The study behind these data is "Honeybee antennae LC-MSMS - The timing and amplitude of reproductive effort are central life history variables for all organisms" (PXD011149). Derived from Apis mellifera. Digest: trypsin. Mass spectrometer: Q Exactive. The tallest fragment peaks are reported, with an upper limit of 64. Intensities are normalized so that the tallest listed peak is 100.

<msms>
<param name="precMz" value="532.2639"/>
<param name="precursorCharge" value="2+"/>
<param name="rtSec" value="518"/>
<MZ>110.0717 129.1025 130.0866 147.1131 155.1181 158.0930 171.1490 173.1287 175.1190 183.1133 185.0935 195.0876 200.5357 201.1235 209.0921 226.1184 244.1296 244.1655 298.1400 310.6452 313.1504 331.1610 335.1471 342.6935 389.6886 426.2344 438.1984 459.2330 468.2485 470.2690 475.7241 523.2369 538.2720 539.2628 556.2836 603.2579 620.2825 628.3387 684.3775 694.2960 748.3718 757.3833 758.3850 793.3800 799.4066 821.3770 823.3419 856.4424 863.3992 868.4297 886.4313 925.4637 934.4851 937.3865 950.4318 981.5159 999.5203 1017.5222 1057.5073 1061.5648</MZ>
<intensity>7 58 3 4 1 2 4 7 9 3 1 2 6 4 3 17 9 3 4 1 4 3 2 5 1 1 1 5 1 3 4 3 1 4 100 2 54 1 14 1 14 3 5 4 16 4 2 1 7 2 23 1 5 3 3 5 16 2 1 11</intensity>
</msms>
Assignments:
175.12 y1 +R
523.24 y4 +NSM[Oxidation]
620.28 y5 +P
310.65 y5++
748.37 y6 +K
863.40 y7 +D
950.43 y8 +S
475.72 y8++
201.12 b2 +LS
158.09 y1-NH3
459.23 y4-CH4SO
556.28 y5-CH4SO
603.26 y5-NH3
684.38 y6-CH4SO
799.41 y7-CH4SO
183.11 b2-H2O
298.14 b3-H2O
426.23 b4-H2O
173.13 a2
313.15 int SDK-H2O
331.16 int SDK
Candidates, best first:
1. LSDKPNSM[Oxidation]R | firm, 99%
Molecular formula: C42H74N14O16S
Monoisotopic mass: 1062.5128 Da
Error: +0.4 ppm
Share of listed intensity explained: 53%
Bonds covered: 6 of 8
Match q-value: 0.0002
Organism: Apis mellifera
Precursor neutral mass: 1062.513 Da
Residues the ladder does not order: N6-M8